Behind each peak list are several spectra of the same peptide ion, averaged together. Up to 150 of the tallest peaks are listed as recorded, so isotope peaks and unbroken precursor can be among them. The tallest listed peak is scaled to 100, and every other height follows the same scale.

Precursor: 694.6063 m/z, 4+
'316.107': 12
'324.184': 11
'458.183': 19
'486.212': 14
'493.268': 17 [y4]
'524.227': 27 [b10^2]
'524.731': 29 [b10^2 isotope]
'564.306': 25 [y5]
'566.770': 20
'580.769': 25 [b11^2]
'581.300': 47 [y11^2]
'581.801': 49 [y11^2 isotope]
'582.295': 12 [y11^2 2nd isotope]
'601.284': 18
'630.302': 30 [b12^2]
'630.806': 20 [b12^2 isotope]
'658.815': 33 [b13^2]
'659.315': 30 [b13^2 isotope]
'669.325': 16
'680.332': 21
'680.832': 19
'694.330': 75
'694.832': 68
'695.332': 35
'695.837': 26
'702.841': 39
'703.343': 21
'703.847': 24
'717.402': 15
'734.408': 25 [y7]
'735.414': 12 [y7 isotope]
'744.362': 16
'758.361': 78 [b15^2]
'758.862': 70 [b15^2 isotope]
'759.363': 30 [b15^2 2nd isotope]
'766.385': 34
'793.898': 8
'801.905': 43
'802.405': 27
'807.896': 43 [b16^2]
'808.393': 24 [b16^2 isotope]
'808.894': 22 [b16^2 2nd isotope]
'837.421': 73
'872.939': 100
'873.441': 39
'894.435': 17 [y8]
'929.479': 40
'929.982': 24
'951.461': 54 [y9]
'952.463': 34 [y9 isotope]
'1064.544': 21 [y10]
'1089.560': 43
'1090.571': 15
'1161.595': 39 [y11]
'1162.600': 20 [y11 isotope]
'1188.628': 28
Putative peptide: KDANFYGGHGIVGAQVPLGC[Carbamidomethyl]GLAFAQK
Confidence in the match: high, 90%
Modified residues: carbamidomethylation on C20; Calculated monoisotopic mass: 2774.3963 Da; Backbone bonds with an ion: 12 of 26

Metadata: Sample origin: Zea mays. Ions fragmented via CID.